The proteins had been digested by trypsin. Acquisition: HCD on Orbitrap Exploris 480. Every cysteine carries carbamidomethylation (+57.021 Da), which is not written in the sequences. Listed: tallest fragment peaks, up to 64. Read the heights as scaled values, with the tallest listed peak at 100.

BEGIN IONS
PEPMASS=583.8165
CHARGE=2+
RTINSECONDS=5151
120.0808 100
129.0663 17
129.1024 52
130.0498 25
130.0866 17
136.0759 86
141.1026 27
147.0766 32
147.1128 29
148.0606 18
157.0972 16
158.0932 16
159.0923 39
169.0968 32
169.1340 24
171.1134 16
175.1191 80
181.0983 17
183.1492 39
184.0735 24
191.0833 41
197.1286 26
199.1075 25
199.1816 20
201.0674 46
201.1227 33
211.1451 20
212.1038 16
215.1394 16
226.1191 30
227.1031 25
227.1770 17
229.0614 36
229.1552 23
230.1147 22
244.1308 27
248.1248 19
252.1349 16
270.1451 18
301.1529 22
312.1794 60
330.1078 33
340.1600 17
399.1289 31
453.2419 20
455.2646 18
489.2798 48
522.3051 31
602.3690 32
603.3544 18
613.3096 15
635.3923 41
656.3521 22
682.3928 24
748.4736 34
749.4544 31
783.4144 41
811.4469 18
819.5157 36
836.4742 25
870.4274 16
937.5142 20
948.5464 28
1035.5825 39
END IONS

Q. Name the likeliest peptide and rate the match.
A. MSEALLFLSR, 0.99

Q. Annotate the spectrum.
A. imm(F) (120.0808) | y1-NH3 (158.0932) | y1 (175.1191) | a2 (191.0833) | b2-H2O (201.0674) | b3-H2O (330.1078) | y4 (522.3051) | y5 (635.3923) | y6 (748.4736) | y7 (819.5157) | y8 (948.5464) | y9 (1035.5825)

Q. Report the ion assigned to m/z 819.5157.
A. m/z 819.5157 is identified as y7, representing the last 7 residues (ALLFLSR), charge 1+.

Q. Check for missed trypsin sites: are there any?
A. The peptide contains none.

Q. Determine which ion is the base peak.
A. The ion at m/z 120.0808 is imm(F), corresponding to the immonium ion of phenylalanine.

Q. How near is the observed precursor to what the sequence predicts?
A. Against the calculated m/z of 583.8155, the error is +1.6 ppm.